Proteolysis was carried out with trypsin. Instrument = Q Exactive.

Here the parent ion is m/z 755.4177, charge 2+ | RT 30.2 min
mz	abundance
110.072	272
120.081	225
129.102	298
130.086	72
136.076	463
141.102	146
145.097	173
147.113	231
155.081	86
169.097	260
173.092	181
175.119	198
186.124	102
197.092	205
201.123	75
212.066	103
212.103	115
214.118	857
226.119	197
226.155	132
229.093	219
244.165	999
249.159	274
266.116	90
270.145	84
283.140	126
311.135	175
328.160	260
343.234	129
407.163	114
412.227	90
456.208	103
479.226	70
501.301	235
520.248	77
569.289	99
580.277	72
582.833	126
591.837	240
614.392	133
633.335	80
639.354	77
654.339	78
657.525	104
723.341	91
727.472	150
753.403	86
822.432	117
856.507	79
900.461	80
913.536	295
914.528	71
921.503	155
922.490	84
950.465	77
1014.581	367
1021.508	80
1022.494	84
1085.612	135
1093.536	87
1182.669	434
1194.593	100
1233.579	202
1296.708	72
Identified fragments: y1 147.113; y2 244.165; y3 343.234; y5 501.301; y6 614.392; y7 727.472; y8 856.507; y9 913.536; y10 1014.581; y11 1085.612; y12 1182.669; y12 2+ 591.837; y13 1296.708; b2 214.118; b3 328.160; y1-H2O 129.102; y1-NH3 130.086; y2-H2O 226.155; y12-H2O 2+ 582.833; b2-NH3 197.092; b3-NH3 311.135; b5-NH3 479.226; b6-NH3 580.277; a2 186.124; int(PA-CO) 141.102; int(AT-CO) 145.097; int(AT-H2O) 155.081; int(PA) 169.097; int(AT) 173.092; int(TV) 201.123; int(NP) 212.103; int(NN) 229.093; int(PAT) 270.145; int(NPA) 283.140; int(PATGE) 456.208; int(PATGEI) 569.289
Suggested sequence: VNNPATGEILGTVPK (0.99)
Molecular formula: C66H112N18O22; Theoretical neutral mass: 1508.8199 Da; Precursor mass error: +0.7 ppm; Explained intensity: 67%; Bonds covered: 12 of 14; Observed mass: 1508.821 Da; Stretches of unproven order: V1-N2, G11-T12